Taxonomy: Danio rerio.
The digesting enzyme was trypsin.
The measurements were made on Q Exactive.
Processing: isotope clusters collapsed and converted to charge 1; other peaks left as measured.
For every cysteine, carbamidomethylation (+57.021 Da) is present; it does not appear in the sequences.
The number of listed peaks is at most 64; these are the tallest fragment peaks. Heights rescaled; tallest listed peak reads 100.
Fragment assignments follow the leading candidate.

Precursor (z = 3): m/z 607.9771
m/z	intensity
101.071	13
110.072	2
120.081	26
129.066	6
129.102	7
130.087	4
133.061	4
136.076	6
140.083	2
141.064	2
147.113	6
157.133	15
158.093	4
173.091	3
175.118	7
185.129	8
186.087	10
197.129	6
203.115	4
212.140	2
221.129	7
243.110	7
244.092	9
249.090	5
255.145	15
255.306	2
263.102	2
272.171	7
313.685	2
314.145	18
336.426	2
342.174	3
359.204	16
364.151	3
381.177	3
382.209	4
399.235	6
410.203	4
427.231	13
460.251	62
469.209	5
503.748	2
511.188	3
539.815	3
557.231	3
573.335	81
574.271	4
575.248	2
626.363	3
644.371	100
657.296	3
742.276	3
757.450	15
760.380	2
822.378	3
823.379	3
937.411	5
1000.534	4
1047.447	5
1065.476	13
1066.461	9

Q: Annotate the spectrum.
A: 644.371 [y6], 573.335 [y5], 460.251 [y4], 120.081 [imm. F], 314.145 [b4], 359.204 [y3], 757.450 [y7], 157.133 [internal LA-CO], 255.145 [y2-NH3], 101.071 [a2], 1065.476 [b10], 427.231 [b5], 186.087 [b3], 244.092 [internal DQ], 185.129 [internal LA], 272.171 [y2], 243.110 [internal GGQ], 175.118 [y1], 129.066 [b2], 399.235 [a5], 937.411 [b9], 249.090 [internal M(ox)T], 1047.447 [b10-H2O], 1000.534 [y9], 410.203 [b5-NH3], 574.271 [b6], 158.093 [a3], 626.363 [y6-H2O], 822.378 [b8], 342.174 [y3-NH3], 557.231 [b6-NH3], 657.296 [b7-H2O], 364.151 [internal TFD], 511.188 [internal M(ox)TFD], 263.102 [internal FD], 313.685 [y6-H2O²⁺]

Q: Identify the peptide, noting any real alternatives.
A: AGGQIM(ox)TFDQLALTSPR
Probability correct: 0.99

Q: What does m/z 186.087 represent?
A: Peak m/z 186.087 -> b3: the first 3 residues (AGG), charge 1+.

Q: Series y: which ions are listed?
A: y1, y2, y3, y4, y5, y6, y7 and y9.

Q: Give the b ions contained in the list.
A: b2, b3, b4, b5, b6, b8, b9 and b10.